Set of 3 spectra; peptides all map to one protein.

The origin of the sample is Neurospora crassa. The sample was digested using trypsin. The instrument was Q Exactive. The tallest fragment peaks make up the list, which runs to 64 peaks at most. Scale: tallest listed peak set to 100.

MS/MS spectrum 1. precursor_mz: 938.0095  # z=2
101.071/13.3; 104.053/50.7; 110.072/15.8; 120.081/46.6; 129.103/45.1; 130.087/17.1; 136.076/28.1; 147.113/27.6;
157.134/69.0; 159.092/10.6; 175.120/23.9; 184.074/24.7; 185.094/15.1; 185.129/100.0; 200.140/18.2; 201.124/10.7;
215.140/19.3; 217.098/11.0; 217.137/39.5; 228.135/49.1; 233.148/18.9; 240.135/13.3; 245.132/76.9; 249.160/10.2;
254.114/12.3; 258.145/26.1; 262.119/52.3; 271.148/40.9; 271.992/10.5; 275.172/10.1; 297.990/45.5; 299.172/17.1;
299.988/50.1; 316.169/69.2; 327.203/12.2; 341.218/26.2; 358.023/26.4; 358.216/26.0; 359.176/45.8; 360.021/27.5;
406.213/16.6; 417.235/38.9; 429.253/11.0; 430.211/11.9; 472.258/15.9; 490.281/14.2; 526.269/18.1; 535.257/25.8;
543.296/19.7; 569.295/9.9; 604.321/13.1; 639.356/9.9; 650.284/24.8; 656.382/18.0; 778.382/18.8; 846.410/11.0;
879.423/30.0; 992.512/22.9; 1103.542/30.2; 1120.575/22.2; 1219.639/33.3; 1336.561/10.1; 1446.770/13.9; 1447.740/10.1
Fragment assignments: 101.071 is imm Q, 104.053 is imm M, 129.103 is y1-H2O, 130.087 is y1-NH3, 147.113 is y1, 157.134 is a2, 185.129 is b2, 200.140 is int(LN-CO), 215.140 is int(LT), 217.137 is int(IM-CO), 228.135 is int(LN), 245.132 is int(IM), 258.145 is y2-NH3, 275.172 is y2, 316.169 is b3, 327.203 is int(NLV), 341.218 is int(LNL), 358.216 is int(IML), 359.176 is int(MLN), 406.213 is y3, 429.253 is b4, 472.258 is int(IMLN), 526.269 is b5-NH3, 535.257 is y4, 543.296 is b5, 639.356 is b6-NH3, 650.284 is y5, 656.382 is b6, 778.382 is y6, 879.423 is y7, 992.512 is y8, 1103.542 is y9-NH3, 1120.575 is y9, 1219.639 is y10, 1446.770 is y12
Proposed peptide: AIMLNLVQLTKDEMQK
Confidence: high, 99%

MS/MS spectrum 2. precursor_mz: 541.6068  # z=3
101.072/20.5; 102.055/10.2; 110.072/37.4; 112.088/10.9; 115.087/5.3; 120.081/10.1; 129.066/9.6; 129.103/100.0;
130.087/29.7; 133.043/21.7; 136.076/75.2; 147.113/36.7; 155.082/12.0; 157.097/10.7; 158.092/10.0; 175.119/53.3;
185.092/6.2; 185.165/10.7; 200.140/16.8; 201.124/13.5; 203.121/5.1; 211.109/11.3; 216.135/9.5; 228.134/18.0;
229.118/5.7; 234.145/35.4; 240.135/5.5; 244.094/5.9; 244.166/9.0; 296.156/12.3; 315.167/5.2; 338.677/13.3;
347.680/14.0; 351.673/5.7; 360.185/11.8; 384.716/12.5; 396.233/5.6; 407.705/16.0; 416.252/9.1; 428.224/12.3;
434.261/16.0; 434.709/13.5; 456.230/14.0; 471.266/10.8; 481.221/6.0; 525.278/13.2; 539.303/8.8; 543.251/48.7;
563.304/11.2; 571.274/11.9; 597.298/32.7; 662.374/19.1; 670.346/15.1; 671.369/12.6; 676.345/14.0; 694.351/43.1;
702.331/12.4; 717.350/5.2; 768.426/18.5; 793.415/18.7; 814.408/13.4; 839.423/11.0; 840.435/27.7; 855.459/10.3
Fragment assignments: 101.072 is imm Q, 102.055 is imm E, 112.088 is imm R-NH3, 129.103 is y1-H2O, 130.087 is y1-NH3, 133.043 is imm C(cam), 147.113 is y1, 216.135 is y2-H2O, 234.145 is y2, 351.673 is b5 2+, 396.233 is b3-H2O, 416.252 is y4-H2O, 434.261 is y4, 481.221 is b7 2+, 563.304 is y5, 662.374 is y6, 702.331 is b5, 793.415 is y7
Proposed peptide: RKEC(cam)QQMVESLSK
Confidence: high, 99%

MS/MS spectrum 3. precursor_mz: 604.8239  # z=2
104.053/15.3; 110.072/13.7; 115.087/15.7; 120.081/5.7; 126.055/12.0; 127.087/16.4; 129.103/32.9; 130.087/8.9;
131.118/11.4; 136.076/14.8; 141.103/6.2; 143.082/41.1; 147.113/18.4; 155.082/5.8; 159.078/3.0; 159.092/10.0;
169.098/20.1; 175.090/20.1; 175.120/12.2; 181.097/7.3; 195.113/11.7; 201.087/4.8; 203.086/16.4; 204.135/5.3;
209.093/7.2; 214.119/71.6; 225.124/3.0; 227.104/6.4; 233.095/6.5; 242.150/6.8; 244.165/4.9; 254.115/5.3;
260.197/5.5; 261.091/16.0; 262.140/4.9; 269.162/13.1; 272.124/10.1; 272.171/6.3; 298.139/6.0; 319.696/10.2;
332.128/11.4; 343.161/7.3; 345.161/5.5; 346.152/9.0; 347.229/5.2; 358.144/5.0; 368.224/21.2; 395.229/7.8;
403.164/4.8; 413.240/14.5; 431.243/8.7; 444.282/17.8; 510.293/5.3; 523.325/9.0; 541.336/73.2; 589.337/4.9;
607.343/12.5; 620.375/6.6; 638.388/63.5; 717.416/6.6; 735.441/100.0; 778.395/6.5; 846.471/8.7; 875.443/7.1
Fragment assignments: 104.053 is imm M, 115.087 is a2, 129.103 is y1-H2O, 130.087 is y1-NH3, 143.082 is b2, 147.113 is y1, 175.090 is int(AM-CO), 195.113 is int(PP), 203.086 is int(AM), 209.093 is int(EP-H2O), 214.119 is b3, 227.104 is int(EP), 233.095 is int(ME-CO), 260.197 is y2, 261.091 is int(ME), 319.696 is y6 2+, 332.128 is int(AME), 345.161 is b4, 347.229 is y3, 358.144 is int(MEP), 368.224 is y7 2+, 395.229 is int(PPSL), 403.164 is int(AAME), 444.282 is y4, 523.325 is y5-H2O, 541.336 is y5, 589.337 is int(PPPPSL), 620.375 is y6-H2O, 638.388 is y6, 735.441 is y7, 846.471 is y8-H2O
Proposed peptide: AAAMEPPPPSLK
Confidence: high, 99%

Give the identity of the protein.
Vacuolar protein sorting-associated protein 1 (NCU04100, Q7S7H9).

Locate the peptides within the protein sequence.
AAAMEPPPPSLK (595-606), AIMLNLVQLTKDEMQK (644-659), RKECQQMVESLSK (685-697).

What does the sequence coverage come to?
The coverage comes to 41 of 706 residues, or 6%.